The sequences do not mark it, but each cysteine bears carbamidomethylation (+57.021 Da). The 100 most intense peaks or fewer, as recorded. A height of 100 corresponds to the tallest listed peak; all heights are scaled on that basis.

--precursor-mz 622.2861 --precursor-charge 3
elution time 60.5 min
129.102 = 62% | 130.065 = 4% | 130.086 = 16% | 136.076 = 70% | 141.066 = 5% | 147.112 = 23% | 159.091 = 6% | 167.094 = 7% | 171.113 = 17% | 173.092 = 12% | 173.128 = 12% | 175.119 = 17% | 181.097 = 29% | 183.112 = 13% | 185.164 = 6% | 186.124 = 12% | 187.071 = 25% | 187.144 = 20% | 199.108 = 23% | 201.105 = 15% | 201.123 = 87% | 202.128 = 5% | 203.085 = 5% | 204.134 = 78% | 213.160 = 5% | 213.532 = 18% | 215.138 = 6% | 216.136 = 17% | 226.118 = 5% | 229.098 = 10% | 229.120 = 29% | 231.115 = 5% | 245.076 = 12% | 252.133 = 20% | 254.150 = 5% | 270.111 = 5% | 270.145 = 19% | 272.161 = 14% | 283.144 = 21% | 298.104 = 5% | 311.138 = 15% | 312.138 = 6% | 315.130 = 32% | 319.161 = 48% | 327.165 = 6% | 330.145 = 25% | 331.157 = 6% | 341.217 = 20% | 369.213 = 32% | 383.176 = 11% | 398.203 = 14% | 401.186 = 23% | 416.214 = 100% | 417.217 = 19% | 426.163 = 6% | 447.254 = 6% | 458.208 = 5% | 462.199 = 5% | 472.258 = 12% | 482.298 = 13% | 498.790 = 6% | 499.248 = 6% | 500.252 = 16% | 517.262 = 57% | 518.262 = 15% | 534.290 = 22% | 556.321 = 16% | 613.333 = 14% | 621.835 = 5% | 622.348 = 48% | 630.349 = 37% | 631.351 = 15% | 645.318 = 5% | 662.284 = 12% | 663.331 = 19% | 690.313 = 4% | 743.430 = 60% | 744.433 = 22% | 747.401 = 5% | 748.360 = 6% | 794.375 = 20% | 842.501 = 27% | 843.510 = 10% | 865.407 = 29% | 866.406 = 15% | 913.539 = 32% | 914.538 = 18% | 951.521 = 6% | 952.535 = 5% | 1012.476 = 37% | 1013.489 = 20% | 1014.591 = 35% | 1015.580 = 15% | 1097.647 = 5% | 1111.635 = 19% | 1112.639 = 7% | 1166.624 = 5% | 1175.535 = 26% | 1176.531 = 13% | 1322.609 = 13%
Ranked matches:
- VEGEQFYFAMESKN[Deamidated]GK - confident, 99%
Chemical formula: C83H121N19O28S | Share of listed intensity explained: 39% | Source protein: Uncharacterized protein (DPMN_154696, A0A9D4JAM8) | Residues: 37-52 | Precursor neutral mass: 1863.836 Da | Order not fixed by the main ion series: V1-E2, G3-Q5
Fragment matches:
129.102	y(1)-18
130.086	y(1)-17
136.076	imm(Y)
147.112	y(1)
186.124	y(2)-18
201.123	a(2)
202.128	a(2) iso1
204.134	y(2)
229.120	b(2)
315.130	internal-GEQ
319.161	y(3)
447.254	y(4)
458.208	internal-FYF
462.199	internal-GEQF
517.262	y(5)-17
518.262	y(5)-17 iso1
534.290	y(5)
645.318	y(6)-18
663.331	y(6)
690.313	b(6)
794.375	y(7)
865.407	y(8)
866.406	y(8) iso1
1012.476	y(9)
1175.535	y(10)
1176.531	y(10) iso1
1322.609	y(11)

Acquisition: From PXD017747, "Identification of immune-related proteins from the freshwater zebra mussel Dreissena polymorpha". The origin of the sample is Dreissena polymorpha. The enzyme used for digestion was trypsin. Acquisition was done on Q Exactive HF.